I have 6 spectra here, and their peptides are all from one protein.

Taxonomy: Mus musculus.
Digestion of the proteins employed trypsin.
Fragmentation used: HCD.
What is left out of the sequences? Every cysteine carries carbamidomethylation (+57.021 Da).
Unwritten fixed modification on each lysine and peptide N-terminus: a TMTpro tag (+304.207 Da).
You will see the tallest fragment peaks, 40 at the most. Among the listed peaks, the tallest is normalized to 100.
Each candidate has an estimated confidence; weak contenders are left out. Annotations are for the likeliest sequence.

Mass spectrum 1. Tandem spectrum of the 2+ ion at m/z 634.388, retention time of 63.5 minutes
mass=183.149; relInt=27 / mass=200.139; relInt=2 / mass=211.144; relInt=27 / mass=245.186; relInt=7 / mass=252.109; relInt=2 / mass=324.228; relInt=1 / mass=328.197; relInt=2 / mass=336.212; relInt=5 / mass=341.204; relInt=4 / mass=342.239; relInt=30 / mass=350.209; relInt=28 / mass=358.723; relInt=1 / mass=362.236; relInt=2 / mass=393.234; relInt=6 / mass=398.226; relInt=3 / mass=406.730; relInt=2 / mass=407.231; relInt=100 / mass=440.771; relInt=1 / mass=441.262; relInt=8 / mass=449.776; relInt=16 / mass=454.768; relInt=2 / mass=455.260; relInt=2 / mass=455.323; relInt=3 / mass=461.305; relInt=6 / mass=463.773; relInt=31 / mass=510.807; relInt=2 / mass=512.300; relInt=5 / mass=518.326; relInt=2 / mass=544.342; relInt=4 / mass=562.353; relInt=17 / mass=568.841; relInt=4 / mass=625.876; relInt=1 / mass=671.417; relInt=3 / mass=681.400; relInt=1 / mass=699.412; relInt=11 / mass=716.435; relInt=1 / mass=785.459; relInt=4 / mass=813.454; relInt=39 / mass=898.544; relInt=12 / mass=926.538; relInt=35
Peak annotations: 183.15: int IP-CO, 211.14: int IP, 245.19: y2, 252.11: int HN, 324.23: y3-H2O, 341.20: b4-H2O^2, 342.24: y3, 350.21: b4^2, 362.24: b1, 398.23: b5-H2O^2, 407.23: b5^2, 454.77: b6-H2O^2, 455.26: b6-NH3^2, 455.32: y4, 461.31: b2, 463.77: b6^2, 512.30: b7^2, 544.34: b3-H2O, 562.35: b3, 568.84: b8^2, 625.88: precursor-NH3^2, 671.42: a4, 681.40: b4-H2O, 699.41: b4, 785.46: a5, 813.45: b5, 898.54: a6, 926.54: b6
Proposed sequence: GVTHNIPLL
Confidence in the match: 99%

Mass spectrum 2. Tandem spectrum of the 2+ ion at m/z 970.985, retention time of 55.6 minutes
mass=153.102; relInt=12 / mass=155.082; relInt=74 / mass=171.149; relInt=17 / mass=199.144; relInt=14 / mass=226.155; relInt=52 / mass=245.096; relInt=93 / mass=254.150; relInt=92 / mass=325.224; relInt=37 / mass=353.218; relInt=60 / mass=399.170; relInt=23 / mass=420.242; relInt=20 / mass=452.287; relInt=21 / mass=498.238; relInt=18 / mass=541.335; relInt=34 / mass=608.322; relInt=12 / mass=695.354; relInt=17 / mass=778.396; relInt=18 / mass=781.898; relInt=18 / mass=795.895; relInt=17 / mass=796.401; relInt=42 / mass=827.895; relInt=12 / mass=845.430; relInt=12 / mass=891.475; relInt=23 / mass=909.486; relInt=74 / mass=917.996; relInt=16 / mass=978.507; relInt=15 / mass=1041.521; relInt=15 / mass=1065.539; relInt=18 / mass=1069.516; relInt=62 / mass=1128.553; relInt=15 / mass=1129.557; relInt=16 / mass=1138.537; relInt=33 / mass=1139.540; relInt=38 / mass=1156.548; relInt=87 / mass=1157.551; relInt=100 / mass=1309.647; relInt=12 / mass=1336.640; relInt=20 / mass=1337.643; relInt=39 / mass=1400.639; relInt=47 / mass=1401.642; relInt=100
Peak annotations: 254.15: int PGV, 353.22: int PGVV, 399.17: int PM[Oxidation]PG, 420.24: b1, 452.29: int PGVVV, 498.24: int PM[Oxidation]PGV, 541.34: y6, 608.32: b3, 695.35: b4, 778.40: b5-H2O, 796.40: b5, 891.48: b6-H2O, 909.49: b6, 1041.52: a7, 1069.52: b7, 1128.55: a8, 1129.56: a8 13C, 1138.54: b8-H2O, 1139.54: b8-H2O 13C, 1156.55: b8, 1157.55: b8 13C, 1336.64: b10-CH4SO, 1400.64: b10
Proposed sequence: DTSSTLCSPM[Oxidation]PGVVVA
Confidence in the match: 95%

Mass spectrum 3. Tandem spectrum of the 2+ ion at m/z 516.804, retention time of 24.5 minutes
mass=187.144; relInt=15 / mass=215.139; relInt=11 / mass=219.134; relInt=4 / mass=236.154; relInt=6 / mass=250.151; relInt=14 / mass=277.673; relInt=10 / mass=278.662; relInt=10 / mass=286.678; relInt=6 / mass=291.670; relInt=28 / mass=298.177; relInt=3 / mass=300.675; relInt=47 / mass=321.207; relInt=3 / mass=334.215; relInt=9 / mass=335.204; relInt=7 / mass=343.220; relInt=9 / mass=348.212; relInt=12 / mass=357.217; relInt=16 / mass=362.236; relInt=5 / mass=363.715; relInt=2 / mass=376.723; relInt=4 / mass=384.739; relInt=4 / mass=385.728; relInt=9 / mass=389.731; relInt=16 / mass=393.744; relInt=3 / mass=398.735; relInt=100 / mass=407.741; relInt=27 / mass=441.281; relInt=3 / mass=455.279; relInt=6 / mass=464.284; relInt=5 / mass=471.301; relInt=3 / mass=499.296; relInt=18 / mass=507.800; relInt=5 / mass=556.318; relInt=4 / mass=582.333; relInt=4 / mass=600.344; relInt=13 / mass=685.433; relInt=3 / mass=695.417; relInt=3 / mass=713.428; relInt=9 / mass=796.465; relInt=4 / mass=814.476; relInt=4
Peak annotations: 187.14: int TL-CO, 215.14: int TL, 219.13: y2, 348.21: b4-H2O^2, 357.22: b4^2, 362.24: b1, 398.74: b5-H2O^2, 407.74: b5^2, 455.28: b6-H2O^2, 464.28: b6^2, 471.30: a2, 499.30: b2, 507.80: precursor-H2O^2, 582.33: b3-H2O, 600.34: b3, 685.43: a4, 695.42: b4-H2O, 713.43: b4, 796.47: b5-H2O, 814.48: b5
Proposed sequence: GHTLTLS
Confidence in the match: 99%

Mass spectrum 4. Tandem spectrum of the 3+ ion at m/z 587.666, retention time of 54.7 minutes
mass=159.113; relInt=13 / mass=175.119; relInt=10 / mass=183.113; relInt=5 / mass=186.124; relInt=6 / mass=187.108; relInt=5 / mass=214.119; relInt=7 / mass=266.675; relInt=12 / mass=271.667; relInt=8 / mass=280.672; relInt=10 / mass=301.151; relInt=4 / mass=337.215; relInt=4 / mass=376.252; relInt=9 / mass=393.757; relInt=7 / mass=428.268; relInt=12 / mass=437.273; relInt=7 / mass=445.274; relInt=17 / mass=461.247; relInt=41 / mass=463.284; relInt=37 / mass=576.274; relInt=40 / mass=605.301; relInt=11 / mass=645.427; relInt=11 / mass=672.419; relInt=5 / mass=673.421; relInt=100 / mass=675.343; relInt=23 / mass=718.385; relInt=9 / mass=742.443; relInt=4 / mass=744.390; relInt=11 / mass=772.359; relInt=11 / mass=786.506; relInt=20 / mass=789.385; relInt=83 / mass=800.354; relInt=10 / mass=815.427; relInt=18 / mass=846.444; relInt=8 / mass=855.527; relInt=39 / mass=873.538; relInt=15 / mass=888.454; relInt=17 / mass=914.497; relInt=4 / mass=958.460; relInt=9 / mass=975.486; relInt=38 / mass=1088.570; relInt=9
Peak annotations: 159.11: int SV-CO, 175.12: y1, 186.12: int VN-CO, 187.11: int SV, 214.12: int VN, 301.15: int SVN, 376.25: b1, 445.27: b2-H2O, 461.25: y4, 463.28: b2, 576.27: y5, 645.43: a4, 673.42: b4, 675.34: y6, 772.36: y7-NH3, 786.51: b5, 789.39: y7, 855.53: b6-H2O, 873.54: b6, 888.45: y8, 958.46: y9-NH3, 975.49: y9, 1088.57: y10
Proposed sequence: ASPLLSVNVDGTQR
Confidence in the match: 99%

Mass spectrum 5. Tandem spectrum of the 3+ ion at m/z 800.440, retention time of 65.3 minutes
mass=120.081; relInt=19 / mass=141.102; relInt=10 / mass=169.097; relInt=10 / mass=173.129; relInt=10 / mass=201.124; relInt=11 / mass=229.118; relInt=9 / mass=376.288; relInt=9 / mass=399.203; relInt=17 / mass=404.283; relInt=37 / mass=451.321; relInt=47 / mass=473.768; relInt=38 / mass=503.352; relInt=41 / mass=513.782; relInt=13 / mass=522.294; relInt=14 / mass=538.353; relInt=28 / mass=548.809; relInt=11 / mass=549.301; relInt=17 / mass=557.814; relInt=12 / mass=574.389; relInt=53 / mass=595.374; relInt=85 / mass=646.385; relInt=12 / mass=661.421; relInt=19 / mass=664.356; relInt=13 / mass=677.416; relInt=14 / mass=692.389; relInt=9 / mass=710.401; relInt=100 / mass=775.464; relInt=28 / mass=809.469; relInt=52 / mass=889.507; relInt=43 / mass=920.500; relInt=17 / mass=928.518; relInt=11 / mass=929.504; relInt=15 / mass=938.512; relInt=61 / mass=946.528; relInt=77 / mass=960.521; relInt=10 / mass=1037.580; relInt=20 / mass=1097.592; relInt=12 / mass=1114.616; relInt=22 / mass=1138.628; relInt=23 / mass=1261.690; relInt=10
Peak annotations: 120.08: F immonium, 141.10: int PA-CO, 169.10: int PA, 173.13: int TV-CO, 201.12: int TV, 229.12: int VE, 376.29: a1, 404.28: b1, 451.32: y1, 503.35: b2, 538.35: y2, 574.39: b3, 595.37: y3, 661.42: b4, 692.39: y4-H2O, 710.40: y4, 775.46: b5, 809.47: y5, 889.51: b6, 920.50: y6-H2O, 928.52: b7-H2O, 929.50: b7-NH3, 938.51: y6, 946.53: b7, 1037.58: y7, 1097.59: b9-NH3, 1114.62: b9, 1138.63: y8, 1261.69: b10
Proposed sequence: VVASNNGPAFTVEVDGSK
Confidence in the match: 99%

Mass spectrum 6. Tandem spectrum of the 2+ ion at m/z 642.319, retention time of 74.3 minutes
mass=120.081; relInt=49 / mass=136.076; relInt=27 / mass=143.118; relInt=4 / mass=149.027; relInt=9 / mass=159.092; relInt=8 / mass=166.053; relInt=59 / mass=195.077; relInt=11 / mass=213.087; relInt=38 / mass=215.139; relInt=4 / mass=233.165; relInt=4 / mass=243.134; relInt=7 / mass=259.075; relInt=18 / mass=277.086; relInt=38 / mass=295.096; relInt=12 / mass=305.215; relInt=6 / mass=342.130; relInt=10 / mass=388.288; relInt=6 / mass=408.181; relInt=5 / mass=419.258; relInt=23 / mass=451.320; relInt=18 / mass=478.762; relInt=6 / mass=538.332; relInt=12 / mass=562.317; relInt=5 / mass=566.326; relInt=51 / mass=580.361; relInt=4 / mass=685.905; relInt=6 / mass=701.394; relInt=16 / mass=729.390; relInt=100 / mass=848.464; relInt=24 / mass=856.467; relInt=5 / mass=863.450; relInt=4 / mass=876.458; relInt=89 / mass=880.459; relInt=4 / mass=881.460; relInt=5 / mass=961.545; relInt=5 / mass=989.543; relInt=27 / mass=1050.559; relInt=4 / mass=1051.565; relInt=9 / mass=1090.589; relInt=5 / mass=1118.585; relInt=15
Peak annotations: 120.08: F immonium, 136.08: Y immonium, 166.05: y1, 215.14: int LE-CO, 243.13: int LE, 277.09: y2-H2O, 295.10: y2, 305.22: cleaved tag, 408.18: y3, 419.26: b1, 538.33: a2, 566.33: b2, 701.39: a3, 729.39: b3, 848.46: a4, 876.46: b4, 961.55: a5, 989.54: b5, 1090.59: a6, 1118.59: b6
Proposed sequence: NFYFLEM[Oxidation]
Confidence in the match: 99%

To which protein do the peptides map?
Propionyl-CoA carboxylase alpha chain, mitochondrial (Pcca, Q91ZA3).

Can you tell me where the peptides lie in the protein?
NFYFLEM (340-346), GVTHNIPLL (473-481), GHTLTLS (510-516), VVASNNGPAFTVEVDGSK (568-585), ASPLLSVNVDGTQR (595-608), DTSSTLCSPMPGVVVA (653-668).

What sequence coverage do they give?
The coverage comes to 71 of 724 residues, or 10%.